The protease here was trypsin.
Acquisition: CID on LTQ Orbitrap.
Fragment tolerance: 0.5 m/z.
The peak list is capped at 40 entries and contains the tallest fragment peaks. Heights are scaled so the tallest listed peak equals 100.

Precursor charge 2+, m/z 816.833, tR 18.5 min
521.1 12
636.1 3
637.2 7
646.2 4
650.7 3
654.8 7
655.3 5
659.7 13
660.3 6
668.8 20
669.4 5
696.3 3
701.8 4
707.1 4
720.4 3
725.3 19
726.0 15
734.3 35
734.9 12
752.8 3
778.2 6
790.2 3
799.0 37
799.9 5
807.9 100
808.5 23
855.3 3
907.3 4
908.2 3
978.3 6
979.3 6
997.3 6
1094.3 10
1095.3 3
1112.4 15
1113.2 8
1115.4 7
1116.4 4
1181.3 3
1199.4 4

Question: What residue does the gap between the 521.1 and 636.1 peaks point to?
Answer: Gap of 115.0 observed, consistent with residue mass 115.0 for aspartate (D).

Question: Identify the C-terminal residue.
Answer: F, phenylalanine.

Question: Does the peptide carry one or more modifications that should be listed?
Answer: The answer is no.

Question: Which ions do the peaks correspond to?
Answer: {"807.9": "precursor-H2O 2+", "734.3": "b14 2+", "668.8": "b13 2+", "725.3": "b14-H2O 2+", "1112.4": "b11", "659.7": "b13-H2O 2+", "521.1": "y4", "1094.3": "b11-H2O", "1113.2": "b11 13C", "1115.4": "y10", "978.3": "y9", "778.2": "y7", "997.3": "b10", "655.3": "b6", "907.3": "y8", "1116.4": "y10 13C", "1199.4": "b12", "701.8": "y13 2+", "707.1": "y6", "636.1": "y5", "1095.3": "b11-H2O 13C", "1181.3": "b12-H2O", "855.3": "b8"}

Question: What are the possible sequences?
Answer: ETESAHAEAADSHMF (confident, 99%)

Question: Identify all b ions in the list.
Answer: b6, b8, b10, b11, b12, b13 and b14.